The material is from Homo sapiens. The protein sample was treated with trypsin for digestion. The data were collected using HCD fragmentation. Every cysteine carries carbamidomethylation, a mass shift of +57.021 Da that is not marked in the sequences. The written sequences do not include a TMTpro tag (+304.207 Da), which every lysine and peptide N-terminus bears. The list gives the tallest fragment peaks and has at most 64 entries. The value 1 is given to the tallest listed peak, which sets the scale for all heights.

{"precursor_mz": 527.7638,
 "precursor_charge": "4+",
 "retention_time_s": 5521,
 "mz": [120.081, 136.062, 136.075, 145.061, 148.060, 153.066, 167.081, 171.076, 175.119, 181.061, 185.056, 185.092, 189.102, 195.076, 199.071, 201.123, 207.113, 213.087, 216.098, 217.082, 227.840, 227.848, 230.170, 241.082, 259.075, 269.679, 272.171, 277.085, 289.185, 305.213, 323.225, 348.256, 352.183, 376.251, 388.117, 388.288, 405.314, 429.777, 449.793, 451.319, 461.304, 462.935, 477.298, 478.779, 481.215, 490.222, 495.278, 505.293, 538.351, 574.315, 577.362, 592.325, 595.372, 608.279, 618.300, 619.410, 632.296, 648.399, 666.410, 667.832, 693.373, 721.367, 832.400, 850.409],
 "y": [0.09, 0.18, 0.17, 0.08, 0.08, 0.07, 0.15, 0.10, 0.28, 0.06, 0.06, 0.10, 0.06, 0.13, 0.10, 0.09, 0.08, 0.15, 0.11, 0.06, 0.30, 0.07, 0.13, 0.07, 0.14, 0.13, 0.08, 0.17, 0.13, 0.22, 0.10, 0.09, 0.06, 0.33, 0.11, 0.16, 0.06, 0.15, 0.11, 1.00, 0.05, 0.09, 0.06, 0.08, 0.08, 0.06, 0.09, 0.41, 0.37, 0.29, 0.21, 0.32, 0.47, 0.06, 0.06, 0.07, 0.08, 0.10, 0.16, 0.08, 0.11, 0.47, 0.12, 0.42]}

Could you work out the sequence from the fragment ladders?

The precursor at m/z 527.7638 with charge 4+ has a neutral mass of 2107.026 Da.

y ladder as read from the C-terminus, with water plus a proton (19.018) as the base:
y1 451.319: +432.301 = K(+304.21)
y2 538.351: +87.032 = S
y3 595.372: +57.021 = G
y4 666.410: +71.038 = A
Subtract the last y ion from the whole peptide (MH+): 1441.62 = a gap of unknown composition

b ions in order from the N-terminus, measured from a proton (1.007):
b1 376.251: +375.244 = A with the terminal +304.21
b2 505.293: +129.042 = E
b3 592.325: +87.032 = S
b4 721.367: +129.042 = E
b5 850.409: +129.042 = E

From b 850.409, y 666.410 and the neutral mass: 592.22 = a gap of unknown composition

Result: AESEE(592.22 Da)AGSK, incomplete where a mass is shown.

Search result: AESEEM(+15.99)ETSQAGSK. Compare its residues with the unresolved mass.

592.22 = M(+15.99)ETSQ (calculated 592.216)
The peptide's calculated mass is 2107.024 Da.

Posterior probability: 99%
Ions assigned: y1 at 451.319, y3 at 595.372, b4 at 721.367, b5 at 850.409, b2 at 505.293, y2 at 538.351, b1 at 376.251, b3 at 592.325, b3-H2O at 574.315, tag ion at 305.213, y3-H2O at 577.362, internal EM(+15.99) at 277.085, y4 at 666.410, internal EM(+15.99)-H2O at 259.075, y2^2 at 269.679, y3-H2O^2 at 289.185, b5-H2O at 832.400, internal SQ at 216.098, a4 at 693.373, y4-H2O at 648.399, internal ES-H2O at 199.071, a1 at 348.256, internal GS at 145.061, internal ES at 217.082, a2 at 477.298